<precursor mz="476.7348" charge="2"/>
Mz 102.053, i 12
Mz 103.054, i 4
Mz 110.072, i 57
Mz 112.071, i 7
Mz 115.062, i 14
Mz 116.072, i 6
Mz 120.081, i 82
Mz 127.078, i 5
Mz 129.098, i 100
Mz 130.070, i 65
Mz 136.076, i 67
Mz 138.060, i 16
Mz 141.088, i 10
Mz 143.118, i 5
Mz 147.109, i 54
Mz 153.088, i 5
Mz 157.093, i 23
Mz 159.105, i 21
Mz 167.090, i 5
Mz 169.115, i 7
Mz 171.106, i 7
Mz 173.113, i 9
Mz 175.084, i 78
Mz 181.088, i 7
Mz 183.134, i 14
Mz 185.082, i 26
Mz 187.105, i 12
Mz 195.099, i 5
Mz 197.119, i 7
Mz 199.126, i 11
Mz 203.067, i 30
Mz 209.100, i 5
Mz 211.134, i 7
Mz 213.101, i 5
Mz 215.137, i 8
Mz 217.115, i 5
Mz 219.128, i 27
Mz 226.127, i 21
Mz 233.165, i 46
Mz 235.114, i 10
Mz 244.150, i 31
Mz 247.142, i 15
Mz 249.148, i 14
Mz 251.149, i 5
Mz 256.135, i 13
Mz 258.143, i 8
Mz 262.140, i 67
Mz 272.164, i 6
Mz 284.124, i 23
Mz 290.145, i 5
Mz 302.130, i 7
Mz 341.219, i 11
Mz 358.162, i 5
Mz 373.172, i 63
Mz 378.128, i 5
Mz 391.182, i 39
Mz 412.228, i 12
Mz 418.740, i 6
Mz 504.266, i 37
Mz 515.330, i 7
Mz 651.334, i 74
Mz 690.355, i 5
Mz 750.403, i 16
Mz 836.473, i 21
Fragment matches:
120.081,imm F
203.067,b2
262.140,y2
284.124,b3-H2O
358.162,int. IED
373.172,y3-H2O
391.182,y3
504.266,y4
651.334,y5
750.403,y6
Candidate peptides:
- DSVFIEDK (confidence 99%)
Modified residues: none
Chemical formula: C42H65N9O16
Precursor error: +0.1 ppm
Share of listed intensity explained: 31%
Neutral mass: 951.455 Da

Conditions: This sample is of Campylobacter jejuni subsp. jejuni 81116 origin. Recorded for this sample: strain: 81116; genome: CP000814; material: cells; extract: periplasmic proteins (osmotic shock, TCA precipitation); medium: BHI with 5% fetal bovine serum; time: 16-18 h; setting: microaerobic, 37 °C. Cleaved with trypsin. What were the spectra measured on? Q Exactive.